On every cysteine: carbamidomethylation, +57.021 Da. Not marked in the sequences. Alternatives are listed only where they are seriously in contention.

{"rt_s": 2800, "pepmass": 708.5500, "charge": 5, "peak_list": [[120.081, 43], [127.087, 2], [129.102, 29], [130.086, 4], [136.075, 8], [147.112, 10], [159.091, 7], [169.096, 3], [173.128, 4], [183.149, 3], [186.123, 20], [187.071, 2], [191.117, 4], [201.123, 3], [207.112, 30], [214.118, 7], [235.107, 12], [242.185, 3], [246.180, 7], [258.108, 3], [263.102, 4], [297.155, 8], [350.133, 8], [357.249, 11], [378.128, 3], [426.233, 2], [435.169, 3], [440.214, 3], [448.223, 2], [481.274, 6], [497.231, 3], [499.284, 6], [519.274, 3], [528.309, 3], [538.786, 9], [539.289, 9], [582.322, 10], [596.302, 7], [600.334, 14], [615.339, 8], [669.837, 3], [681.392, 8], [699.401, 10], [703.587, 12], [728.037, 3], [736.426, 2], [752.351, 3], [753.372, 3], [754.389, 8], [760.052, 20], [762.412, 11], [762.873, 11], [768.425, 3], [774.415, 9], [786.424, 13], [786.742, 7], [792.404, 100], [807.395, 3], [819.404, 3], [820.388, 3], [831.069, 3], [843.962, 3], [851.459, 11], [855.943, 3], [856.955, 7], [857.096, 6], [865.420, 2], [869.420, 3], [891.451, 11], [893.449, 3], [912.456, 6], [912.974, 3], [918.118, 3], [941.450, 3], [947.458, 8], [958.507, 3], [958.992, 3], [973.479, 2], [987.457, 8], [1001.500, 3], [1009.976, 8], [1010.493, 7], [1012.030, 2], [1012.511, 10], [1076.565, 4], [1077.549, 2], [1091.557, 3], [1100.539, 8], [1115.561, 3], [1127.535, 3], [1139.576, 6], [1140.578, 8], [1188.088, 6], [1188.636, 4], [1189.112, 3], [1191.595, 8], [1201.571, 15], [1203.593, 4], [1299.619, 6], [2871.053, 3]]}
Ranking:
1) LKGEATVSFDDPPSAKAAIDWFDGKEFSGNPIK selected as M+1, probability 90%
Modified residues: none | Cleavages seen: 21 of 32 | Protein: RNA-binding protein FUS (FUS, P35637) | Location: 333-365 | Order not shown by the fragments: L1-K2, G3-A5, F9-D11, P13-A15, K16-A17, G24-K25, G29-N30, P31-I32
Identified fragments: 792.404 -> y22 3+; 120.081 -> immonium F; 207.112 -> int SF-CO; 129.102 -> y1-H2O; 186.123 -> int KG; 760.052 -> y21 3+; 600.334 -> b6; 786.424 -> b8; 235.107 -> int SF; 762.873 -> y13 2+; 762.412 -> y7; 357.249 -> y3; 891.451 -> y8; 582.322 -> b6-H2O; 699.401 -> b7; 147.112 -> y1; 539.289 -> y10 2+ 13C; 538.786 -> y10 2+; 1191.595 -> y11; 615.339 -> y6; 350.133 -> int SFD; 681.392 -> b7-H2O; 1100.539 -> b21 2+; 596.302 -> y11 2+; 159.091 -> immonium W; 1188.088 -> y22 2+; 499.284 -> b5; 1139.576 -> y21 2+; 912.456 -> y16 2+; 481.274 -> b5-H2O; 263.102 -> int FD; 1076.565 -> y10; 173.128 -> int TV-CO; 130.086 -> y1-NH3; 820.388 -> y14 2+; 768.425 -> b8-H2O; 258.108 -> int GEA; 378.128 -> int FDD; 528.309 -> y5; 893.449 -> b18 2+; 242.185 -> b2; 1091.557 -> b21-H2O 2+; 201.123 -> int TV; 918.118 -> y25 3+; 669.837 -> y12 2+; 187.071 -> int GE; 1012.030 -> y18 2+

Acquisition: The sample originates from Homo sapiens. The digestion used trypsin. Precursors were fragmented using HCD.